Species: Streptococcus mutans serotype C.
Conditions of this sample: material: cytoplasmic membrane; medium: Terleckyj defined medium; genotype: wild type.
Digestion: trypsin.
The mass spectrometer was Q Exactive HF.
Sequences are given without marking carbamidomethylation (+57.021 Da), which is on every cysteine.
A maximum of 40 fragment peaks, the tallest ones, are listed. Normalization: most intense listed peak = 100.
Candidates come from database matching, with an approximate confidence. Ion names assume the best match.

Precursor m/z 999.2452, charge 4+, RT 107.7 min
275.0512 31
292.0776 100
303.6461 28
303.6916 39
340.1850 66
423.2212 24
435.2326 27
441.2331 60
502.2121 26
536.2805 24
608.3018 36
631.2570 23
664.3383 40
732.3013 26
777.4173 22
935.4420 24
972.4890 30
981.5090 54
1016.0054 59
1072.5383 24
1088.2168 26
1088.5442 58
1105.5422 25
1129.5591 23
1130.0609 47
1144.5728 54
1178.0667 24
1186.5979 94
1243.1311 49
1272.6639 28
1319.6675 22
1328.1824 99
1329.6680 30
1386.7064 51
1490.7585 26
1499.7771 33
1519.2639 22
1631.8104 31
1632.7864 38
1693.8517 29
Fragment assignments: {"y3": 435.2326, "y4": 536.2805, "y5": 664.3383, "y6": 777.4173, "y8": 981.5090, "y9": 1144.5728, "y10": 1272.6639, "y11": 1386.7064, "y12": 1499.7771, "y14": 1693.8517, "y16²⁺": 972.4890, "y17²⁺": 1016.0054, "y18²⁺": 1072.5383, "y19²⁺": 1129.5591, "y20²⁺": 1186.5979, "y21²⁺": 1243.1311, "y23²⁺": 1328.1824, "y29²⁺": 1631.8104, "y29³⁺": 1088.2168, "b2": 292.0776, "b4": 502.2121, "b5": 631.2570, "b6": 732.3013, "y20-NH3²⁺": 1178.0667, "y23-NH3²⁺": 1319.6675, "internal PIE": 340.1850, "internal PIET": 441.2331, "internal PEGPNI": 608.3018, "y29³⁺+i": 1088.5442, "y19²⁺+i": 1130.0609}
Rank 1: MCPIETPEGPNIGLINNLSSYGHLNKYGFIQTPYR
Match confidence: 99%
Elemental formula: C179H273N47O53S2; Theoretical neutral mass: 3992.9553 Da; Matched intensity: 82%; Cleavages seen: 21 of 34; Protein's organism: Streptococcus mutans; Measured neutral mass: 3992.952 Da; Stretches of unproven order: M1-C2, P3-I4, P7-I12, G13-L14, S20-Y21, G22-H23, G28-F29, P33-R35